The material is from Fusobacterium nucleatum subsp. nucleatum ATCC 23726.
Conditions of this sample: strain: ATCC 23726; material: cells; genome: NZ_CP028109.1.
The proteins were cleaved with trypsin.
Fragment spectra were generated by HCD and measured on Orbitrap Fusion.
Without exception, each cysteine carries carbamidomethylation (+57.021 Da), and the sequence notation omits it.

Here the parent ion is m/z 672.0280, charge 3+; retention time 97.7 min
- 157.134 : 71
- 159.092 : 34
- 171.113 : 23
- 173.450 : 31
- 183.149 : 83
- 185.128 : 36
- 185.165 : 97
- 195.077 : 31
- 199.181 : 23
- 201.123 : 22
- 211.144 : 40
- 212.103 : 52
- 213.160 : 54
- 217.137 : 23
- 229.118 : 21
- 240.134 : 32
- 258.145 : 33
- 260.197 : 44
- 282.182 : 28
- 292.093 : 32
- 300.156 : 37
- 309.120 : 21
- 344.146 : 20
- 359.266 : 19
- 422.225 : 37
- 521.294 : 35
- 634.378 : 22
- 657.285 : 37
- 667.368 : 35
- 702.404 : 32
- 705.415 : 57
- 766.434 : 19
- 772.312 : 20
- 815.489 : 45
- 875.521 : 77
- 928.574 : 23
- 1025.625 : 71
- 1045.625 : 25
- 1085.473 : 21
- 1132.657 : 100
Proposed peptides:
1) NPNYWGEKPILDEVVIK - 90%
Modifications: none
Chemical formula: C94H144N22O27
Theoretical neutral mass: 2013.0571 Da
Error: +2.5 ppm
Matched intensity: 30%
Backbone bonds with an ion: 7 of 16
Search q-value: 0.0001
From protein: Nickel ABC transporter, periplasmic nickel-binding protein (nikA, D5RAX1)
Measured neutral mass: 2013.062 Da
Peak annotations: y2 260.197; y3 359.266; y6 702.404; y7 815.489; y8 928.574; y9 1025.625; b2 212.103; b2-NH3 195.077; b3-NH3 309.120; b5-H2O 657.285; int(DEV) 344.146; int(PILDEV) 667.368; W immonium 159.092
Probable co-eluting peptide: VLSGLGIAIVSTSK [z=2] - b2 213.160; y4 422.225; y5 521.294; y6 634.378; y7 705.415; y9 875.521; y11 1045.625; y12 1132.657